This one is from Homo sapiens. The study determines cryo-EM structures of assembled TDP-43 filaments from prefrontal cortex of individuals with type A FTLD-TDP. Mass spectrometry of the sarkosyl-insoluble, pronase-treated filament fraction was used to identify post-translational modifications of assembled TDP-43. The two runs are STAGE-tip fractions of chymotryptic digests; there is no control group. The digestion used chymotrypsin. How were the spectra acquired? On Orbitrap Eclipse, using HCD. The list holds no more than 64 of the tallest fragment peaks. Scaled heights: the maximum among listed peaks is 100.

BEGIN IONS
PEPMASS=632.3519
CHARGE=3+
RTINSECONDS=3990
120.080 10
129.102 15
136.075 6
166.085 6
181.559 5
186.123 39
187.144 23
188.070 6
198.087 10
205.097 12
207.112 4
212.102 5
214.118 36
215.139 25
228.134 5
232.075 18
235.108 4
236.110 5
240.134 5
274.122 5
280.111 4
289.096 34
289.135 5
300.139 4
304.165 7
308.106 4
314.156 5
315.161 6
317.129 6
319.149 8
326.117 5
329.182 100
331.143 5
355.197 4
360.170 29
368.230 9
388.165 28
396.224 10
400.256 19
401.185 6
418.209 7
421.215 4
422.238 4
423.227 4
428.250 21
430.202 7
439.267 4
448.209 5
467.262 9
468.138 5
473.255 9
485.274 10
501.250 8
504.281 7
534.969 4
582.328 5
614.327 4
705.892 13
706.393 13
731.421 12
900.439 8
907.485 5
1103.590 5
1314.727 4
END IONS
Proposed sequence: KQDLPPLDEKPRNVVF [90%]
Modified residues: none | Formula: C86H139N23O25 | Monoisotopic mass: 1894.0312 Da | Bond coverage: 6 of 15 | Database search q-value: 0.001 | Protein: Heat shock 70 kDa protein 4L (HSPA4L, O95757) | Residues: 185-200 | Precursor neutral mass: 1894.034 Da | Residues the ladder does not order: K1-L4, P6-L7, E9-K10, P11-V15
Explained peaks: 120.08: b_2-18(2+) | 166.09: y_1 | 240.13: b_2-17 | 467.26: b_4-18 | 485.27: b_4 | 582.33: b_5 | 705.89: y_12(2+) | 706.39: y_12(2+) isotope | 731.42: y_6 | 907.49: b_8 | 1103.59: y_9